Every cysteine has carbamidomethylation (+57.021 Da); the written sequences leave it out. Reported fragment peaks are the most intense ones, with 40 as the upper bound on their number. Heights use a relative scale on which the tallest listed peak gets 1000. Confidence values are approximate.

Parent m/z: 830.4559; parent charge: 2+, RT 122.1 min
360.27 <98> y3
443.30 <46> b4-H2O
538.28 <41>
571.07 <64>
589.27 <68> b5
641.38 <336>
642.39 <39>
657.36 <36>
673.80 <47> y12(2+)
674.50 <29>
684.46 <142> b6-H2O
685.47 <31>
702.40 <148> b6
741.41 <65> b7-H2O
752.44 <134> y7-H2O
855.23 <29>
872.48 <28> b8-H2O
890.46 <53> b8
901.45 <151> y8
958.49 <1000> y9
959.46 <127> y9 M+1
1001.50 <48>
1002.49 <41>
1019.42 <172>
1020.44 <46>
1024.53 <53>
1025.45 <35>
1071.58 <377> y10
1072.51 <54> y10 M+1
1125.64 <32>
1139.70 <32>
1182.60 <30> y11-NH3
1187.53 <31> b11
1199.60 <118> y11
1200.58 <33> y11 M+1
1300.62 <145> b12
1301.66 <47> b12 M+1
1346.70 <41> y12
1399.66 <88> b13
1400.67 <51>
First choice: ELAFKIGMAPEIVNK (confidence 0.90)
Elemental formula: C76H126N18O21S
Monoisotopic mass: 1658.9066 Da
Error: -5.6 ppm
Explained intensity: 73%
Backbone bonds with an ion: 9 of 14
Organism: Bdellovibrio bacteriovorus
Neutral mass: 1658.897 Da
Order not shown by the fragments: E1-A3, A9-E11, N14-K15

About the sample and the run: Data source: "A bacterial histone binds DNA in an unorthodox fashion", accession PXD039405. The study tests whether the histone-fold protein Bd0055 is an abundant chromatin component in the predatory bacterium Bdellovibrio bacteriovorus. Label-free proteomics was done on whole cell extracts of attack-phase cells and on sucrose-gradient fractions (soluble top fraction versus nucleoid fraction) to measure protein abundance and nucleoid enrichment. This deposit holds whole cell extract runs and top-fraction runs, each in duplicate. Experimental condition: organism: Bdellovibrio bacteriovorus; material: cells; extract: sucrose gradient top fraction (soluble cytosolic proteins); method: LTQ Orbitrap Velos, CID, 120 min stepped gradient. The enzyme used for digestion was trypsin. Spectra were acquired by CID fragmentation. Fragments were measured at unit resolution, so match them within 0.5 m/z.